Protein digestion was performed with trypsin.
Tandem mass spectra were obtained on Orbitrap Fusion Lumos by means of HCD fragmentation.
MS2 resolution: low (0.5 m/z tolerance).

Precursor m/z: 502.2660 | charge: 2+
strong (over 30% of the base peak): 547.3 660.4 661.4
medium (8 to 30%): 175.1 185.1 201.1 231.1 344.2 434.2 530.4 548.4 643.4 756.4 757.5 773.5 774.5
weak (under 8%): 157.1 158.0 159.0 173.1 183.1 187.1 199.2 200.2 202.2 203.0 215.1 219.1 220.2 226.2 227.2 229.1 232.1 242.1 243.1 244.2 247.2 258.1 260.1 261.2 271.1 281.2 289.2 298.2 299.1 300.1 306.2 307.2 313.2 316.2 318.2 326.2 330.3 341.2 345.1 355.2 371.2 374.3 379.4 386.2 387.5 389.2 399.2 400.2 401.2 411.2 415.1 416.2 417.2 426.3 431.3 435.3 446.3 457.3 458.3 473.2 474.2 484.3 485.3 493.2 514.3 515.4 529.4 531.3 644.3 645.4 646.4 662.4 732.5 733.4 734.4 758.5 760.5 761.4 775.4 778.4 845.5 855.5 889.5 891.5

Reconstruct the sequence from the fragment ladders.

Charge 2+ and m/z 502.2660 put the neutral mass of the precursor at 1002.517 Da.

y series (read from the C-terminus; start 19.018, water plus a proton):
y1 175.1: +156.1 = R
y2 306.2: +131.1 = M
y3 434.2: +128.0 = K/Q
y4 547.3: +113.1 = L/I
y5 660.4: +113.1 = L/I
y6 773.5: +113.1 = L/I
Subtract the last y ion from the whole peptide (MH+): 230.0 = a gap consistent with D + D, or E + T, or M + V

b series | from N-terminus | start H+ (1.007):
b2 231.1: +230.1 = a gap consistent with D + D, or E + T, or M + V
b3 344.2: +113.1 = L/I
b4 457.3: +113.1 = L/I

Putting the steps together: [230.1 Da]LLL(K/Q)MR. This is not a full sequence. L is written for L/I.

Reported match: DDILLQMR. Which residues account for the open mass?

230.1: DD, 230.054 by calculation
Its calculated mass is 1002.517 Da, and the precursor gives 1002.517.

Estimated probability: 0.99
Labelled peaks: 175.1 y1+ +R; 306.2 y2+ +M; 434.2 y3+ +Q; 547.3 y4+ +L; 660.4 y5+ +L; 773.5 y6+ +I; 231.1 b2+ +DD; 344.2 b3+ +I; 457.3 b4+ +L; 289.2 y2-NH3+; 417.2 y3-NH3+; 643.4 y5-NH3+; 756.4 y6-NH3+; 326.2 b3-H2O+; 203.0 a2+; 316.2 a3+; 435.3 y3+ isotope; 458.3 b4+ isotope; 548.4 y4+ isotope; 644.3 y5-NH3+ isotope; 661.4 y5+ isotope